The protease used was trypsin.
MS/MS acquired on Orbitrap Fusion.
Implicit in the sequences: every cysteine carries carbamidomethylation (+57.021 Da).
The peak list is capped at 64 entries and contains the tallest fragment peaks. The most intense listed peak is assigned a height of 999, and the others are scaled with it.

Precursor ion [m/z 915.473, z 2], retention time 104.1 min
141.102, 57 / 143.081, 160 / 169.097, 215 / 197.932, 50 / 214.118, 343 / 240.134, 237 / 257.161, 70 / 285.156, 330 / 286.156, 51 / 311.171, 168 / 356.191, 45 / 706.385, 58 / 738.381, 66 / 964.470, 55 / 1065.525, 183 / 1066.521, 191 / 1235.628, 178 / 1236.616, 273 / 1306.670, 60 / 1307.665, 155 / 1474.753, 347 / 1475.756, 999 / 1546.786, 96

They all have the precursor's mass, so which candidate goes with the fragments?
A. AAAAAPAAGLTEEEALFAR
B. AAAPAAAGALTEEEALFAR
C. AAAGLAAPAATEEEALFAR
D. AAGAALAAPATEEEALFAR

A, peptide AAAAAPAAGLTEEEALFAR. b and y ions matched: 10 for A, 7 for B, 5 for C and 4 for D.

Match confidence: almost certain
Explained peaks:
m/z 706.385: y(6)
m/z 964.470: y(8)
m/z 1065.525: y(9)
m/z 1235.628: y(11)
m/z 1306.670: y(12)
m/z 1474.753: y(14)
m/z 143.081: b(2)
m/z 214.118: b(3)
m/z 285.156: b(4)
m/z 356.191: b(5)
m/z 257.161: a(4)
m/z 141.102: int AP-CO
m/z 169.097: int AP
m/z 240.134: int AAP
m/z 311.171: int AAAP
m/z 1066.521: y(9) M+1